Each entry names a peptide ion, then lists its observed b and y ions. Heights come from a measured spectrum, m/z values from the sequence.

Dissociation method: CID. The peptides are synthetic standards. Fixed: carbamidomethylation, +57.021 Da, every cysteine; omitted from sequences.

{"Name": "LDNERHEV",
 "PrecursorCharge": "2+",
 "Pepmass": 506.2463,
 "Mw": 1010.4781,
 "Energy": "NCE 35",
 "msms": [[229.118,0.221,"b_2"],[247.129,0.059,"y_2"],[335.169,0.015,"y_5^2"],[343.161,0.191,"b_3"],[383.186,0.250,"b_6^2"],[384.188,0.118,"y_3"],[392.191,1.000,"y_6^2"],[447.707,0.926,"b_7^2"],[449.704,0.250,"y_7^2"],[472.204,0.088,"b_4"],[540.289,0.191,"y_4"],[628.305,0.177,"b_5"],[669.331,0.029,"y_5"],[765.364,0.294,"b_6"],[783.374,0.118,"y_6"],[894.406,0.015,"b_7"],[898.401,0.029,"y_7"]]}

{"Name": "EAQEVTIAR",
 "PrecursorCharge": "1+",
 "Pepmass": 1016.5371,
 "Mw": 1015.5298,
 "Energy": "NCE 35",
 "msms": [[329.146,0.060,"b_3"],[359.240,0.030,"y_3"],[458.188,0.080,"b_4"],[460.288,0.060,"y_4"],[557.257,0.060,"b_5"],[559.356,0.620,"y_5"],[658.304,0.070,"b_6"],[688.399,0.070,"y_6"],[771.388,0.020,"b_7"],[816.457,0.060,"y_7"],[842.425,0.020,"b_8"],[887.495,1.000,"y_8"]]}

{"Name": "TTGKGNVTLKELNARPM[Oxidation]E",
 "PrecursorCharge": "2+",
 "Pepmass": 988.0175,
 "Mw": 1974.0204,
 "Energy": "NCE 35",
 "msms": [[392.149,0.182,"y_3"],[548.250,0.091,"y_4"],[619.287,0.182,"y_5"],[658.352,0.273,"b_7"],[733.330,0.364,"y_6"],[759.400,0.091,"b_8"],[792.447,0.364,"b_15^2"],[794.412,0.182,"y_14^2"],[846.414,0.636,"y_7"],[858.459,0.364,"y_15^2"],[872.484,0.273,"b_9"],[886.970,0.636,"y_16^2"],[914.491,0.364,"b_17^2"],[937.494,0.182,"y_17^2"],[975.456,0.455,"y_8"],[1000.579,0.182,"b_10"],[1103.551,0.727,"y_9"],[1129.621,0.273,"b_11"],[1216.635,0.455,"y_10"],[1242.705,0.273,"b_12"],[1317.683,1.000,"y_11"],[1356.748,0.182,"b_13"],[1416.752,0.182,"y_12"],[1427.785,0.091,"b_14"],[1530.794,0.091,"y_13"],[1583.886,0.273,"b_15"],[1587.816,0.273,"y_14"]]}

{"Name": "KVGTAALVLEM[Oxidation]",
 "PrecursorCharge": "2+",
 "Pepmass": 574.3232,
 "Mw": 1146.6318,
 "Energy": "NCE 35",
 "msms": [[166.053,0.060,"y_1"],[228.171,0.010,"b_2"],[295.096,0.200,"y_2"],[370.737,0.020,"b_8^2"],[386.240,0.050,"b_4"],[408.180,0.670,"y_3"],[427.279,0.020,"b_9^2"],[457.277,0.080,"b_5"],[491.800,0.040,"b_10^2"],[507.248,0.470,"y_4"],[528.314,0.240,"b_6"],[620.332,0.150,"y_5"],[641.398,0.510,"b_7"],[691.370,0.080,"y_6"],[740.466,1.000,"b_8"],[762.407,0.050,"y_7"],[853.551,0.610,"b_9"],[863.454,0.010,"y_8"],[920.476,0.040,"y_9"],[982.593,0.530,"b_10"]]}

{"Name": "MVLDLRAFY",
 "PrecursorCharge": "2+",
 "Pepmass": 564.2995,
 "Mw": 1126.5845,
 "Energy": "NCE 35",
 "msms": [[182.081,0.100,"y_1"],[231.116,0.330,"b_2"],[329.150,0.080,"y_2"],[344.200,0.080,"b_3"],[400.187,0.050,"y_3"],[449.245,0.110,"y_7^2"],[459.227,0.290,"b_4"],[473.763,0.250,"b_8^2"],[498.779,0.020,"y_8^2"],[556.288,0.150,"y_4"],[572.311,0.010,"b_5"],[669.372,0.140,"y_5"],[728.412,0.060,"b_6"],[784.399,0.320,"y_6"],[799.449,0.150,"b_7"],[897.483,1.000,"y_7"],[946.518,0.330,"b_8"],[996.551,0.050,"y_8"]]}

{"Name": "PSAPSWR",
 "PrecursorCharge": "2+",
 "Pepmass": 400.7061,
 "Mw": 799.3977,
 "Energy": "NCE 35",
 "msms": [[175.119,0.020,"y_1"],[185.092,0.200,"b_2"],[256.129,0.200,"b_3"],[273.145,0.040,"y_4^2"],[308.664,0.060,"y_5^2"],[448.230,0.040,"y_3"],[545.283,1.000,"y_4"],[616.320,0.700,"y_5"],[626.293,0.010,"b_6"],[703.352,0.440,"y_6"]]}

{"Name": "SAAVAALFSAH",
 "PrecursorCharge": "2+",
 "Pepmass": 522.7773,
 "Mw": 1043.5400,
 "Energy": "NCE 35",
 "msms": [[156.077,0.030,"y_1"],[159.076,0.050,"b_2"],[227.114,0.090,"y_2"],[230.114,0.210,"b_3"],[314.146,0.400,"y_3"],[329.182,0.370,"b_4"],[358.690,0.030,"y_7^2"],[400.219,0.320,"b_5"],[408.224,0.030,"y_8^2"],[443.743,0.160,"y_9^2"],[461.214,0.870,"y_4"],[471.256,0.450,"b_6"],[479.261,0.110,"y_10^2"],[574.298,0.460,"y_5"],[584.340,0.610,"b_7"],[645.336,0.570,"y_6"],[716.373,1.000,"y_7"],[731.409,0.370,"b_8"],[815.441,0.210,"y_8"],[818.441,0.130,"b_9"],[886.478,0.190,"y_9"],[889.478,0.020,"b_10"]]}

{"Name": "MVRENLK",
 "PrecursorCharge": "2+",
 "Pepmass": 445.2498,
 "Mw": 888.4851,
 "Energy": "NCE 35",
 "msms": [[147.113,0.156,"y_1"],[231.116,0.052,"b_2"],[252.145,0.021,"y_4^2"],[260.197,0.073,"y_2"],[315.655,0.021,"b_5^2"],[330.195,0.042,"y_5^2"],[372.197,0.021,"b_6^2"],[374.240,0.135,"y_3"],[379.730,0.052,"y_6^2"],[387.217,0.104,"b_3"],[503.282,0.052,"y_4"],[516.260,0.146,"b_4"],[630.303,0.312,"b_5"],[659.383,0.115,"y_5"],[743.387,1.000,"b_6"],[758.452,0.052,"y_6"]]}

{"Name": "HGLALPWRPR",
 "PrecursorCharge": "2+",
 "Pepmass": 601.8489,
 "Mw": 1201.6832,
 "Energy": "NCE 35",
 "msms": [[175.119,0.070,"y_1"],[195.088,0.120,"b_2"],[246.650,0.060,"b_5^2"],[272.172,0.230,"y_2"],[295.176,0.020,"b_6^2"],[308.172,0.210,"b_3"],[356.206,0.100,"y_5^2"],[379.209,0.350,"b_4"],[388.216,0.030,"b_7^2"],[412.748,0.180,"y_6^2"],[428.273,0.090,"y_3"],[448.267,0.070,"y_7^2"],[466.267,0.150,"b_8^2"],[492.293,0.730,"b_5"],[504.809,0.180,"y_8^2"],[514.793,0.120,"b_9^2"],[533.319,0.390,"y_9^2"],[589.346,0.480,"b_6"],[614.352,0.090,"y_4"],[711.405,1.000,"y_5"],[775.425,0.090,"b_7"],[824.489,0.250,"y_6"],[895.526,0.240,"y_7"],[931.526,0.230,"b_8"],[1008.610,0.090,"y_8"],[1028.579,0.130,"b_9"],[1065.632,0.080,"y_9"]]}